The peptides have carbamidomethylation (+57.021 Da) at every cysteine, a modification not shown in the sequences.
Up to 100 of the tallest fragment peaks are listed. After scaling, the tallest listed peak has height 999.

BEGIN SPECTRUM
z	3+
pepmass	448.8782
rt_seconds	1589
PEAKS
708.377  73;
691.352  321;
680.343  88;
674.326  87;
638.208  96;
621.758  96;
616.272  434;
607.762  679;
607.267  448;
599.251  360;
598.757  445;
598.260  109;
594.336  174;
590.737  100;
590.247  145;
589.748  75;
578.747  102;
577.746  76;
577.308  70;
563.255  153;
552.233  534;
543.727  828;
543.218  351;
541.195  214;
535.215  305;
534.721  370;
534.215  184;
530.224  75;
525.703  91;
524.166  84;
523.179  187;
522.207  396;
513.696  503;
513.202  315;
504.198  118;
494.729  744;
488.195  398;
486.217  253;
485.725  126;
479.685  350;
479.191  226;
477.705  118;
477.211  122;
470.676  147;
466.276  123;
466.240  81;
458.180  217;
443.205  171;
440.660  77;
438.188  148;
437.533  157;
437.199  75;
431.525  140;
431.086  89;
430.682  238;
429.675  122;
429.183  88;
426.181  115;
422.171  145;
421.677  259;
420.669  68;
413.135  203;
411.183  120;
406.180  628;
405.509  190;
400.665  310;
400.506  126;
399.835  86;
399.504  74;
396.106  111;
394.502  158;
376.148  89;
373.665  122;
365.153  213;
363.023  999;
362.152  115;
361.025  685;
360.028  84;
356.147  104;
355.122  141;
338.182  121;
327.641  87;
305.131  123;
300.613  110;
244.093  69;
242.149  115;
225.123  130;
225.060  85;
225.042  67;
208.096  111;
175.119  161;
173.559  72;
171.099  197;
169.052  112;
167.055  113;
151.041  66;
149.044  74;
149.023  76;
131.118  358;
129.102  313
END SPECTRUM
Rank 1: LQDLENQYRK with a calcium ion in place of two protons (+37.947 Da) (unlocalised) - 0.90
Measured neutral mass: 1343.613 Da
Peak assignments: 466.28 is y3 +YRK, 594.34 is y4 +Q, 708.38 is y5 +N, 438.19 is y6^2 +E[Cation:Ca], 494.73 is y7^2 +L, 616.27 is y9^2 +QD, 411.18 is y9^3, 242.15 is b2 +LQ, 129.10 is y1-H2O, 577.31 is y4-NH3, 691.35 is y5-NH3, 429.18 is y6-H2O^2, 429.68 is y6-NH3^2, 485.73 is y7-H2O^2, 486.22 is y7-NH3^2, 543.73 is y8-NH3^2, 607.27 is y9-H2O^2, 607.76 is y9-NH3^2, 225.12 is b2-NH3, 443.21 is precursor-NH3^3, 396.11 is internal DLE[Cation:Ca], 523.18 is internal LE[Cation:Ca]NQ, 524.17 is internal QDLE[Cation:Ca]

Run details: Sample from Homo sapiens. Conditions of this sample: material: purified recombinant KIF1C-GFP with PTPN21 FERM domain; treatment: PTPN21 FERM domain; salt: 150 mM NaCl. Protein digestion was performed with trypsin. Acquired on Orbitrap Fusion.